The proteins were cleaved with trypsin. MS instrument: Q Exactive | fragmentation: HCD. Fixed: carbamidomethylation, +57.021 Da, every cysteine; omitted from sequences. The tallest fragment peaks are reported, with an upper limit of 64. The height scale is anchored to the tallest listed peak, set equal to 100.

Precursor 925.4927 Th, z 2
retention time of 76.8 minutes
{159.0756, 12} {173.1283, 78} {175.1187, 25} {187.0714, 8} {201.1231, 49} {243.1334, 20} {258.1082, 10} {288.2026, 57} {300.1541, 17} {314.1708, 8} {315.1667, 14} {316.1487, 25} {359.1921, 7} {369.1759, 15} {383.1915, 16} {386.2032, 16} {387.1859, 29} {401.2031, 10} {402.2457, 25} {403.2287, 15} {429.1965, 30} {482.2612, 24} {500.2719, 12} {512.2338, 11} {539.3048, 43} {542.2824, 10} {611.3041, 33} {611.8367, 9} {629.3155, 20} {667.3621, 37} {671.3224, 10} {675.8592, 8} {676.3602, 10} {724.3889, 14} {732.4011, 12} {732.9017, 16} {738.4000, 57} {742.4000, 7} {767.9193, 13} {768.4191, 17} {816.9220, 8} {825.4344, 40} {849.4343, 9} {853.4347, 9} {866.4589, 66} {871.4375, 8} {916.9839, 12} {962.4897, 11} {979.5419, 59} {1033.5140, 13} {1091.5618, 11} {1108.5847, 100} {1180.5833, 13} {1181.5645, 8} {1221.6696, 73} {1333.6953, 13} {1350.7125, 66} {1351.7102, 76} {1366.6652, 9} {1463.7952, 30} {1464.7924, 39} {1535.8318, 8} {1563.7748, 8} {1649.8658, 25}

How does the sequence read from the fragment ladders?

With m/z 925.4927 and charge 2+, the precursor has a neutral mass of 1848.971 Da.

y series, reading in from the C-terminus, initial value water plus a proton (19.018):
y1 175.1187: +156.1009 = R
y2 288.2026: +113.0839 = L/I
y3 402.2457: +114.0431 = N
y4 539.3048: +137.0591 = H
y5 667.3621: +128.0573 = Q
y6 738.4000: +71.0379 = A
y7 866.4589: +128.0589 = Q
y8 979.5419: +113.0830 = L/I
y9 1108.5847: +129.0428 = E
y10 1221.6696: +113.0849 = L/I
y11 1350.7125: +129.0429 = E
y12 1463.7952: +113.0827 = L/I
y? 1649.8658: +186.0706 = a gap that may be W, or A + D, or E + G (this step gives no order)
Remaining mass between the last y ion and MH+: 200.11 = a gap that may be L/I + S, or T + V (this step gives no order)

b ladder, read from the N-terminal end, beginning with a proton (1.007):
b2 201.1231: +200.1158 = a gap that may be L/I + S, or T + V (this step gives no order)
b3 316.1487: +115.0256 = perhaps D
b4 387.1859: +71.0372 = A
b5 500.2719: +113.0860 = L/I
b6 629.3155: +129.0436 = E
b7 742.4000: +113.0845 = L/I
b8 871.4375: +129.0375 = E

Together the steps give <200.1158><115.0256>ALELELQAQHNLR, with each open stretch written as its mass. L stands for leucine or isoleucine, which have the same mass.

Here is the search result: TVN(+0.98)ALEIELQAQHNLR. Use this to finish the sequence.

200.1158 Da is TV, whose residues add up to 200.116.
115.0256 Da is N(+0.98), whose residues add up to 115.027.
Calculated mass 1848.969 Da; observed 1848.971 Da.

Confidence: very strong, 98%
Labelled peaks: 159.08: int. N(+0.98)A-CO; 173.13: a2; 175.12: y1; 187.07: int. N(+0.98)A; 201.12: b2; 243.13: int. LE; 288.20: y2; 300.15: int. N(+0.98)AL; 314.17: int. ALE; 316.15: b3; 359.19: a4; 369.18: b4-H2O; 387.19: b4; 402.25: y3; 429.20: int. N(+0.98)ALE; 482.26: b5-H2O; 500.27: b5; 539.30: y4; 611.30: b6-H2O; 629.32: b6; 667.36: y5; 675.86: y11++; 676.36: y11++ 13C; 724.39: b7-H2O; 732.40: y12++; 732.90: y12++ 13C; 738.40: y6; 742.40: b7; 767.92: y13++; 768.42: y13++ 13C; 816.92: y14-NH3++; 825.43: y14++; 849.43: y7-NH3; 853.43: b8-H2O; 866.46: y7; 871.44: b8; 916.98: precursor-NH3++; 979.54: y8; 1091.56: y9-NH3; 1108.58: y9; 1221.67: y10; 1333.70: y11-NH3; 1350.71: y11; 1351.71: y11 13C; 1463.80: y12; 1464.79: y12 13C; 1649.87: y14